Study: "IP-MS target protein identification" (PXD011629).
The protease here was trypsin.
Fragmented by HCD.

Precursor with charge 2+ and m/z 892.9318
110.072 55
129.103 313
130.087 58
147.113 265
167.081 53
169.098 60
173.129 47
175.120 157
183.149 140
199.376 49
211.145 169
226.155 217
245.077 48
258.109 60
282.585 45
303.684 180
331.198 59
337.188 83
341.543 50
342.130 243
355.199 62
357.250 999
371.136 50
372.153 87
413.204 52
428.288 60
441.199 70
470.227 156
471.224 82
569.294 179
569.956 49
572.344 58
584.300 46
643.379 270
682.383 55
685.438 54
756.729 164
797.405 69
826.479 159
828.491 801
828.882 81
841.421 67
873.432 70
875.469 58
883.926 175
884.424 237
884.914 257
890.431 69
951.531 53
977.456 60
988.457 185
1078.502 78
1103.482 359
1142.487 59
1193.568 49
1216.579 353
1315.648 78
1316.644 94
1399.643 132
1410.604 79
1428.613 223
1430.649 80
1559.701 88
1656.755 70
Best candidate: KPEDVLDDDDAGSAPLK
Probability: 0.99
Close rivals: n/a
Mods: none
Error: +0.8 ppm
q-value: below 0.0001
From protein: Basigin (BSG, P35613)
Protein positions: 350-366
Observed mass: 1783.849 Da
Stretches of unproven order: G12-S13, P15-L16
Fragment matches:
ion	m/z
y1+ +K	147.11
y3+ +PL	357.25
y4+ +A	428.29
y6+ +GS	572.34
y7+ +A	643.38
y9+ +DD	873.43
y10+ +D	988.46
y11+ +D	1103.48
y12+ +L	1216.58
y13+ +V	1315.65
y14+ +D	1430.65
y15+ +E	1559.70
y16+ +P	1656.76
y16++	828.88
b2+ +KP	226.16
b3+ +E	355.20
b4+ +D	470.23
b5+ +V	569.29
b6+ +L	682.38
b7+ +D	797.41
b10+ +DDD	1142.49
b14+	1428.61
y1-H2O+	129.10
y1-NH3+	130.09
b3-H2O+	337.19
b14-H2O+	1410.60
prec-H2O++	883.93
prec-NH3++	884.42
int AP	169.10
int PL-CO	183.15
int PL	211.15
int ED	245.08
int PED	342.13
int PEDV	441.20
y13+ M+1	1316.64